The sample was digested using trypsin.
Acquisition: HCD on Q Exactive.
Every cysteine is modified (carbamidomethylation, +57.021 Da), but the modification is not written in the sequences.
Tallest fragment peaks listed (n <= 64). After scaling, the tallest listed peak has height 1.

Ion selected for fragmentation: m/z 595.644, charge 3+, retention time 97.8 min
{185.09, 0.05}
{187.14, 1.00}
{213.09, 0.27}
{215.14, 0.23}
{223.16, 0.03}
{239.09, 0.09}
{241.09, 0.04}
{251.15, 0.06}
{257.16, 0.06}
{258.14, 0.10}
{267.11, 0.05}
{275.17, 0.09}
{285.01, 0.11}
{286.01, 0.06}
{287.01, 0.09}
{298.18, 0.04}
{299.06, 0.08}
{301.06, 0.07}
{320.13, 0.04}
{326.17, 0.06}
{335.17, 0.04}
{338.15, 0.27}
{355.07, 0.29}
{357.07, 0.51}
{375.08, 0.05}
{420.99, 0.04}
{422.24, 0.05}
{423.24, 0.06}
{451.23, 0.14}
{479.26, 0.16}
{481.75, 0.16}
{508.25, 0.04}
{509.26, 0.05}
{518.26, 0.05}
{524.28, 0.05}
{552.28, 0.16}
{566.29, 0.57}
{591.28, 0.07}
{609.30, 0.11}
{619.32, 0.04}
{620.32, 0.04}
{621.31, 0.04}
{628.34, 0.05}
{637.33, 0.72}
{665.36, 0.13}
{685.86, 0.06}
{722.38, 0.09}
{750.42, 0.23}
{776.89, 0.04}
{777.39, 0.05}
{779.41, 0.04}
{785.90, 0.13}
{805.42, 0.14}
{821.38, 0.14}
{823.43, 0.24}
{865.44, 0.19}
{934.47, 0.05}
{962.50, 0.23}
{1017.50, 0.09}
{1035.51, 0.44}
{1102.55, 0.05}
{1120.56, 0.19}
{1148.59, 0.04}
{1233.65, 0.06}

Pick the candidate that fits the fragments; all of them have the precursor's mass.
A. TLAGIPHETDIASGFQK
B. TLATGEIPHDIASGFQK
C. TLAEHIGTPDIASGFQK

It is C, TLAEHIGTPDIASGFQK. Matched ions (b and y): 12 for A, 12 for B and 21 for C.

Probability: 99%
Interpreted peaks:
- internal PD-CO, 185.09
- a2+, 187.14
- internal PD, 213.09
- b2+, 215.14
- internal HI-CO, 223.16
- internal HI, 251.15
- y2-H2O+, 257.16
- y2-NH3+, 258.14
- internal EH, 267.11
- y2+, 275.17
- internal AEH-H2O, 320.13
- internal PDI, 326.17
- internal AEH, 338.15
- y3+, 422.24
- internal LAEH, 451.23
- y4+, 479.26
- y9++, 481.75
- b10-H2O++, 509.26
- b10++, 518.26
- a5+, 524.28
- b5+, 552.28
- y5+, 566.29
- y6-H2O+, 619.32
- y6+, 637.33
- b6+, 665.36
- y13++, 685.86
- b7+, 722.38
- y7+, 750.42
- y15-H2O++, 776.89
- y15-H2O++ 13C, 777.39
- y15++, 785.90
- b8-H2O+, 805.42
- b8+, 823.43
- y8+, 865.44
- y9+, 962.50
- b10-H2O+, 1017.50
- b10+, 1035.51
- y11-H2O+, 1102.55
- y11+, 1120.56
- b11+, 1148.59
- y12+, 1233.65